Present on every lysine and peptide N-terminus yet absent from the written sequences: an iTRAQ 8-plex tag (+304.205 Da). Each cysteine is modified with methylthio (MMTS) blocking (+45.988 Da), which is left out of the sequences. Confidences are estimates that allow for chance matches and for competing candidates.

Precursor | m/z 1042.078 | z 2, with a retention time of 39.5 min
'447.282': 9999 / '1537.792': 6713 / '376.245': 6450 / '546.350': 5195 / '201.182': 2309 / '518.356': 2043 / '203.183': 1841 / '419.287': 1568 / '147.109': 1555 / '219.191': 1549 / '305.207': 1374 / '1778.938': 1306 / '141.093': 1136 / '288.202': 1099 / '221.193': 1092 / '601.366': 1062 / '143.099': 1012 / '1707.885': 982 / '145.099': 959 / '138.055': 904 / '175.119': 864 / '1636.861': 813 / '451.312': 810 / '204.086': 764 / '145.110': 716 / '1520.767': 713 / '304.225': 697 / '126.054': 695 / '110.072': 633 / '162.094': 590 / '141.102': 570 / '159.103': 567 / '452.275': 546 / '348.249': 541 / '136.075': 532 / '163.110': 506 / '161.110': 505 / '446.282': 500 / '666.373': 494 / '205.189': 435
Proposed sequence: AAVPSGASTGIHEALELR (probable, 90%)
PTMs: only the fixed ones
Formula: C83[13C]7H151N26[15N]O29
Calculated mass: 2082.1376 Da
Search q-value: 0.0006
Residues the ladder does not order: P4-E13, A14-E16
Assignments:
ion	m/z
Imm-H	110.072
y1	175.119
y2	288.202
a1	348.249
b1	376.245
a2	419.287
b2	447.282
a3	518.356
b3	546.350
y5	601.366
y15-NH3	1520.767
y15	1537.792
y16	1636.861
y17	1707.885

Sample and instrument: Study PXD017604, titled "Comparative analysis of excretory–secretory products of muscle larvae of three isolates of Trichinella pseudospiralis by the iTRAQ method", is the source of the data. The sample under study is from Trichinella pseudospiralis. Experimental condition: material: excretory-secretory products of muscle larvae; time: muscle larva stage; isolates mixed: USA, Australia, Russia (2 channels each). Protease for the digest: trypsin. Acquired on Q Exactive.